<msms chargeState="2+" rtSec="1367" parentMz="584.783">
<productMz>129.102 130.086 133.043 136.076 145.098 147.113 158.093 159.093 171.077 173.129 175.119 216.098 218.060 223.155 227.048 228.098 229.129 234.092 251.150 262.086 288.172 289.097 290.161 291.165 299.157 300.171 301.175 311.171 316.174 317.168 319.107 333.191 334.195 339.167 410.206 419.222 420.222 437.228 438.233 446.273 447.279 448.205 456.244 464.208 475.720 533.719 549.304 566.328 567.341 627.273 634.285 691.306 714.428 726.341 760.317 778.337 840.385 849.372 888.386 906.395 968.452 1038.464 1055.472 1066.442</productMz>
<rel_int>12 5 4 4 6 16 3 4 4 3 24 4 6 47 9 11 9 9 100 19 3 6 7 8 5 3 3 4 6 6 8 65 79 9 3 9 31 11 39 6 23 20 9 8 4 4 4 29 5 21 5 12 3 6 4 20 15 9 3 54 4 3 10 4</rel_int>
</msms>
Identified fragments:
175.119	y1
627.273	y5
840.385	y7
1055.472	y9
464.208	y4
726.341	y6
311.171	b3-H2O
136.076	immonium Y
968.452	y8
475.720	y8-H2O++
173.129	a2
158.093	y1-NH3
Putative peptide: ISQNVYSSDR
Reliability: 90%
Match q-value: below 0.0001
Source protein: Ig-like domain-containing protein (A0A8P4GCQ6)
Residues: 40-49
Protein's organism: Dicentrarchus labrax
Measured neutral mass: 1167.551 Da

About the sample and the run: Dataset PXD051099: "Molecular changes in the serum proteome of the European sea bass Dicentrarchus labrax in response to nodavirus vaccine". Taxon: Dicentrarchus labrax. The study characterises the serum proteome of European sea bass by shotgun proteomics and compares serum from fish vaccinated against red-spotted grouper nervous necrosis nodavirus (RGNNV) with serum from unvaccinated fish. Sample conditions: material: blood serum. Protease used: trypsin. Source instrument: Orbitrap Exploris 480.